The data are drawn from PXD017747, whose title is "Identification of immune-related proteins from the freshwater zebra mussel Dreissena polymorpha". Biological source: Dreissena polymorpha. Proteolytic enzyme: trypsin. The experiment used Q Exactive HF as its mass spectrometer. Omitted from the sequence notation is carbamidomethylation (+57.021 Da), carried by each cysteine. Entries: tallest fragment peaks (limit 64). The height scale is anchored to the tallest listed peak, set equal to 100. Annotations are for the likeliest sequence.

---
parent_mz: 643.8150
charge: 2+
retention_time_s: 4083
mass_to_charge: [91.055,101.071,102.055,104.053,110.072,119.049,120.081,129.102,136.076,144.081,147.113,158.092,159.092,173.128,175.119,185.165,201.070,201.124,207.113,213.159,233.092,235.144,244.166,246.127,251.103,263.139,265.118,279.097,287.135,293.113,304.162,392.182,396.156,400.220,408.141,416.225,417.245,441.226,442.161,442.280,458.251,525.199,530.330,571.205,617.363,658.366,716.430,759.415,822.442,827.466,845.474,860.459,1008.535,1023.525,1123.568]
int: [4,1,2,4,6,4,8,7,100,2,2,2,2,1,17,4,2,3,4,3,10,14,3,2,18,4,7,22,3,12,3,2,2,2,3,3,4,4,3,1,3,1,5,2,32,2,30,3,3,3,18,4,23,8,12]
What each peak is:
mz,ion
175.119,y(1) +R
304.162,y(2) +E
417.245,y(3) +L
530.330,y(4) +L
617.363,y(5) +S
716.430,y(6) +V
845.474,y(7) +E
1008.535,y(8) +Y
1123.568,y(9) +D
279.097,b(2) +YD
442.161,b(3) +Y
571.205,b(4) +E
158.092,y(1)-NH3
287.135,y(2)-NH3
400.220,y(3)-NH3
827.466,y(7)-H2O
251.103,a(2)
173.128,internal SL-CO
201.124,internal SL
265.118,internal YE-CO
293.113,internal YE
392.182,internal YEV
408.141,internal DYE
102.055,imm(E)
136.076,imm(Y)
Ranking: {"YDYEVSLLER": 0.99}
PTMs: none
Bond coverage: 9 of 9
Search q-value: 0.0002
Precursor neutral mass: 1285.615 Da